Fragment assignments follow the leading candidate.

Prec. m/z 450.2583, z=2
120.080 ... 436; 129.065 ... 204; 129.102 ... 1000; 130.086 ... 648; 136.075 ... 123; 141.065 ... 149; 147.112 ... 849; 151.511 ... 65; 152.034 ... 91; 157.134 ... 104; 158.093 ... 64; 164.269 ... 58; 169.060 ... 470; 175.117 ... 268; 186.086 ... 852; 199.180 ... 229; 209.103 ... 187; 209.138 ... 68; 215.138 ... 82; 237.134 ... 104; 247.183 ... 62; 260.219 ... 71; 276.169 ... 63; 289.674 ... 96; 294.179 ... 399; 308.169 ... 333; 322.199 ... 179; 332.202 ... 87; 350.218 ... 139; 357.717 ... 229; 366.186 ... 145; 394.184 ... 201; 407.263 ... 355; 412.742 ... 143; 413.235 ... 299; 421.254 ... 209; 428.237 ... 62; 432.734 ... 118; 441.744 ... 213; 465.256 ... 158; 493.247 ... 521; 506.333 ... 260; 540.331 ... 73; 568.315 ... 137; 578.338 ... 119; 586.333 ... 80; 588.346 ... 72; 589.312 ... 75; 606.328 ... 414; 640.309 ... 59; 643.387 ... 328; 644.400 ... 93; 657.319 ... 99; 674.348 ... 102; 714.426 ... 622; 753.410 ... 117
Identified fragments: 120.080: immonium F; 129.102: y1-H2O; 130.086: y1-NH3; 147.112: y1; 158.093: a2; 169.060: b2-NH3; 186.086: b2; 209.103: internal AH; 209.138: internal HV-CO; 237.134: internal HV; 276.169: y2-H2O; 294.179: y2; 308.169: internal AHV; 322.199: y5^2; 350.218: internal HVI; 357.717: y6^2; 366.186: a4; 394.184: b4; 407.263: y3; 413.235: y7-NH3^2; 421.254: internal AHVI; 441.744: precursor-NH3^2; 465.256: a5; 493.247: b5; 506.333: y4; 578.338: a6; 589.312: b6-NH3; 606.328: b6; 643.387: y5; 714.426: y6; 753.410: b7
Best match: GQAHVIFK 0.99
PTMs: none; Elemental formula: C42H66N12O10; Error: -0.5 ppm; Order taken from the database: G1-Q2

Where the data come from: The material is from Caenorhabditis elegans. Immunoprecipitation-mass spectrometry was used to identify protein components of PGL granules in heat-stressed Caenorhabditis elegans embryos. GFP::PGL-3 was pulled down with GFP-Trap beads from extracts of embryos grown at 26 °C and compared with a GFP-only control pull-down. The sample: material: embryos; treatment: heat stress (26 °C); extract: GFP-Trap immunoprecipitation. Proteolysis: trypsin. Data were collected with HCD fragmentation on Orbitrap Exploris 480.